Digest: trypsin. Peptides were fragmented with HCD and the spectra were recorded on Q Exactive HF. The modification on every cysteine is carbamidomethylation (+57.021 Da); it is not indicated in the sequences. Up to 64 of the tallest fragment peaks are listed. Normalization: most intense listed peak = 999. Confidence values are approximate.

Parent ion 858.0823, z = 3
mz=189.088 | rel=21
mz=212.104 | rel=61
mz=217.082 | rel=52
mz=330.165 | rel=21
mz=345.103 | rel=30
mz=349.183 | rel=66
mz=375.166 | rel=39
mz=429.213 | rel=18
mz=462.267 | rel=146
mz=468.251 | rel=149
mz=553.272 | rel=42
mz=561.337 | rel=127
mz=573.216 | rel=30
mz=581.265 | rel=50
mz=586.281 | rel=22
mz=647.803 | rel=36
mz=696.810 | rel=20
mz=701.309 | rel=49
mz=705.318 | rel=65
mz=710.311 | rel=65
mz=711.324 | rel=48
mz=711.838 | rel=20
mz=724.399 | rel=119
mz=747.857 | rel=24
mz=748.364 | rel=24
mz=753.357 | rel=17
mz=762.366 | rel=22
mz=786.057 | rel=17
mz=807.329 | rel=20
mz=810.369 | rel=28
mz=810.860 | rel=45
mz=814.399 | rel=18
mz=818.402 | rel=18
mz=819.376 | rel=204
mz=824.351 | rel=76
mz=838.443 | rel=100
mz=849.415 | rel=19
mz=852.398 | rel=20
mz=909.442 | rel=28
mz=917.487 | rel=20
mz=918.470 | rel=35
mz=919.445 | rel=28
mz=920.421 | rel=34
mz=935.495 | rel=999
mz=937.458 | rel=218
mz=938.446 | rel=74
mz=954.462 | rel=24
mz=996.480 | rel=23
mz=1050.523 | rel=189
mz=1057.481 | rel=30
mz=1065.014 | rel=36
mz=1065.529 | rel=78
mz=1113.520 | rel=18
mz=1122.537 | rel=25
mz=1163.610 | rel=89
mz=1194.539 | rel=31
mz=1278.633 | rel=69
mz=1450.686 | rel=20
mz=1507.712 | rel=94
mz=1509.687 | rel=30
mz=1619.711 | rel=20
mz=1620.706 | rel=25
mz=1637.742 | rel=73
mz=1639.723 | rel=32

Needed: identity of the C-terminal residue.
Arginine, symbol R.

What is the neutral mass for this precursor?
Subtract 1.00728 from the m/z and multiply the result by 3: 2571.225 Da.

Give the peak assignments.
349.183 y3 +SSR
462.267 y4 +L
561.337 y5 +V
724.399 y6 +Y
838.443 y7 +N
935.495 y8 +P
468.251 y8(2+)
1050.523 y9 +D
1163.610 y10 +L
1278.633 y11 +D
1450.686 y13 +GD
1507.712 y14 +G
818.402 y15(2+) +K
996.480 y18(2+) +ENL
1065.014 y19(2+) +H
748.364 y20(3+) +N
786.057 y21(3+) +L
217.082 b2 +TD
330.165 b3 +L
581.265 b5 +NH
710.311 b6 +E
824.351 b7 +N
1065.529 b9 +LK
647.803 b12(2+) +GGD
705.318 b13(2+) +D
1637.742 b15 +LD
819.376 b15(2+)
917.487 y8-H2O
918.470 y8-NH3
1113.520 y20-NH3(2+)
807.329 b7-NH3
920.421 b8-NH3
553.272 b10-NH3(2+)
696.810 b13-NH3(2+)
753.357 b14-NH3(2+)
1619.711 b15-H2O
1620.706 b15-NH3
810.369 b15-H2O(2+)
810.860 b15-NH3(2+)
189.088 a2
852.398 prec-NH3(3+)
212.104 internal PN
345.103 internal GGDD
375.166 internal PNY

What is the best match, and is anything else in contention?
{"TDLNHENLKGGDDLDPNYVLSSR": "99%"}